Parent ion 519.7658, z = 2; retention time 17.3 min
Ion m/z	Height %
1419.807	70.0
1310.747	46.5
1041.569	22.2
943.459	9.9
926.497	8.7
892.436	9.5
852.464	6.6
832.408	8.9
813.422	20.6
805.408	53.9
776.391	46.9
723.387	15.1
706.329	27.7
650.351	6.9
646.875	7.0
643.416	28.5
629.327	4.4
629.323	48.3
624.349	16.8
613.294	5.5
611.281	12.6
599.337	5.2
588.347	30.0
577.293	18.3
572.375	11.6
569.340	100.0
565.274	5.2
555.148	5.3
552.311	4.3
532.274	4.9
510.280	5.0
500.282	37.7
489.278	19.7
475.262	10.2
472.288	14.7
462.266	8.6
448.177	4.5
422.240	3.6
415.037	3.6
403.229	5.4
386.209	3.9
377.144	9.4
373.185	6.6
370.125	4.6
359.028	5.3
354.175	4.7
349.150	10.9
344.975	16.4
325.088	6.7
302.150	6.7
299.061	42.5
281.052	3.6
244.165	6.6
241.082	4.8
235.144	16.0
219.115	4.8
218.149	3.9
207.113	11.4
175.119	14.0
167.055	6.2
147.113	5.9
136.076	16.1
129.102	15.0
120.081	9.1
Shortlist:
  YVFEPNAAK: very strong
Mods: none
Formula: C49H71N11O14
Theoretical neutral mass: 1037.5182 Da
Precursor mass error: -1.1 ppm
Intensity explained: 16%
Bond coverage: 6 of 8
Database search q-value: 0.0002
Species: Chlamydomonas reinhardtii
Neutral mass: 1037.517 Da
Labelled peaks:
mz,ion
120.081,immonium F
129.102,y1-H2O+
136.076,immonium Y
147.113,y1+
218.149,y2+
235.144,a2+
403.229,y4+
500.282,y5+
629.327,y6+
776.391,y7+
Likely co-fragmented peptide: M(+15.99)VLRPQEVVSVQR, charge 3, m/z 519.62; its peaks: y1+ 175.119, y4+ 489.278, y5+ 588.347, y9+ 1041.569, y11+ 1310.747

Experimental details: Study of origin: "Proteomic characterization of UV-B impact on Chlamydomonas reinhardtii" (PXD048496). Taxon: Chlamydomonas reinhardtii. The sample: material: cells, membrane-enriched pellet; treatment: control (UV-B blocked); time: 16 h; medium: High Salt Medium. The enzyme used for digestion was trypsin. Spectra from Q Exactive HF.